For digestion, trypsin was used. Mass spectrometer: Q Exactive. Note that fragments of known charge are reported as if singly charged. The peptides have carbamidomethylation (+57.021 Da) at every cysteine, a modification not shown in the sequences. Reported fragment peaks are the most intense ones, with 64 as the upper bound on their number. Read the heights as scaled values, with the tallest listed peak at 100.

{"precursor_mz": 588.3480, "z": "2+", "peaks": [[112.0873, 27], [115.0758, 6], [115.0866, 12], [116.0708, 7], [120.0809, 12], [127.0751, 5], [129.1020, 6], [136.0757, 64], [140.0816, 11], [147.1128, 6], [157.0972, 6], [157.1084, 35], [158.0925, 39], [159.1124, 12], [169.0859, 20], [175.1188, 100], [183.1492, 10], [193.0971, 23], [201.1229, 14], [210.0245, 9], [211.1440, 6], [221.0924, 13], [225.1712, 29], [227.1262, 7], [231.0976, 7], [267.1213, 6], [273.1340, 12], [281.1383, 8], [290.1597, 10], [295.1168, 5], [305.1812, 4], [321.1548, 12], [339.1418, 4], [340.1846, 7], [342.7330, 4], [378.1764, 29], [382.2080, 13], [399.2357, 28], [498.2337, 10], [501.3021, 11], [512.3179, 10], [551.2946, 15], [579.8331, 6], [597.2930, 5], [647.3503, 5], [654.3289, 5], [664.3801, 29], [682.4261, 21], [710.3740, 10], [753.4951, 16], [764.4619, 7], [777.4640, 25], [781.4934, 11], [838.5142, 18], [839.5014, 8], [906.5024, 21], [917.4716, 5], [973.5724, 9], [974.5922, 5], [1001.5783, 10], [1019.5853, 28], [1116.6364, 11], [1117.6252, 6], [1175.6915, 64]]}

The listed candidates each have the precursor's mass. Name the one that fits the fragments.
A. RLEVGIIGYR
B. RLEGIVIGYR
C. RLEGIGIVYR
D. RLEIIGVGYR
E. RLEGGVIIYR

D, peptide RLEIIGVGYR. Count the b and y ions that match: 9 for A, 9 for B, 8 for C, 12 for D and 8 for E.

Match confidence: 0.99
Fragment annotation: imm(R-NH3) at 112.0873, internal-GV-CO at 129.1020, imm(Y) at 136.0757, internal-GV at 157.0972, y1-H2O at 157.1084, y1-NH3 at 158.0925, y1 at 175.1188, internal-GY-CO at 193.0971, internal-GY at 221.0924, y2-NH3 at 321.1548, y3-NH3 at 378.1764, b3-NH3 at 382.2080, b3 at 399.2357, b4 at 512.3179, y5 at 551.2946, precursor-NH3++ at 579.8331, y6-NH3 at 647.3503, y6 at 664.3801, b6 at 682.4261, a7 at 753.4951, b7-NH3 at 764.4619, y7 at 777.4640, b7 at 781.4934, b8 at 838.5142, y8 at 906.5024, b9 at 1001.5783, y9 at 1019.5853, precursor at 1175.6915